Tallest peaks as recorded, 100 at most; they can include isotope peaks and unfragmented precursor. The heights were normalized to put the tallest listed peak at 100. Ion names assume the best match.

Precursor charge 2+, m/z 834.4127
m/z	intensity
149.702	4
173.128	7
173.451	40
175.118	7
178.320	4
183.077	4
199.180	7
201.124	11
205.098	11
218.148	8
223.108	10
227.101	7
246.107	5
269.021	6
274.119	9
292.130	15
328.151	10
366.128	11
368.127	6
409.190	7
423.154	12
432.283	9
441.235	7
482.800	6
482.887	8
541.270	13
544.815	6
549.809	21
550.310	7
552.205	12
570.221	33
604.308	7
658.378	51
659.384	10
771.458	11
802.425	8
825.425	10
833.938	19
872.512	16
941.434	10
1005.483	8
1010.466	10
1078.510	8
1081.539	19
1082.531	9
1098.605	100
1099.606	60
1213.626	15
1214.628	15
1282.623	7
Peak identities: y2 = 218.148, y4 = 432.283, y6 = 658.378, y7 = 771.458, y8 = 872.512, y10 = 1098.605, y10++ = 549.809, y11 = 1213.626, b2 = 205.098, b3 = 292.130, b5 = 570.221, y2-NH3 = 201.124, b3-H2O = 274.119, b5-H2O = 552.205, internal PE = 227.101, internal PET = 328.151, internal SYD = 366.128, internal GSYD = 423.154, internal PETL = 441.235, y10++ isotope = 550.310, y6 isotope = 659.384, y10 isotope = 1099.606, y11 isotope = 1214.628
Suggested sequence: FGSYDPETLPETIAK (prob. 0.99)
Modifications: none
Elemental formula: C76H114N16O26
Theoretical neutral mass: 1666.8090 Da
Precursor mass error: +1.1 ppm
Matched intensity: 64%
Bonds covered: 9 of 14
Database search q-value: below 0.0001
Protein match: Repeat protein (TIGR02543 family) (ABID13_002739, A0ABV2FYM2)
Organism: Enterocloster citroniae

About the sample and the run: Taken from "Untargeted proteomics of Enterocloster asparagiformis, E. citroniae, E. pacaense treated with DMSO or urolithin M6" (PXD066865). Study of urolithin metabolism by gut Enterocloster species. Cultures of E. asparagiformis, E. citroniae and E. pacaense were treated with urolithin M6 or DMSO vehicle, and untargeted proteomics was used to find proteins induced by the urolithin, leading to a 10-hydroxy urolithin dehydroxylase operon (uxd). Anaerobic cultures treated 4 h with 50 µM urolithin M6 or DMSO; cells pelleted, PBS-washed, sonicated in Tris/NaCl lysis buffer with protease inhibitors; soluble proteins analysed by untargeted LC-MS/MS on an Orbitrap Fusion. Sample conditions: material: cell lysate; treatment: vehicle (DMSO); time: 4 h. The enzyme used for digestion was trypsin. The peptides were measured on Orbitrap Fusion.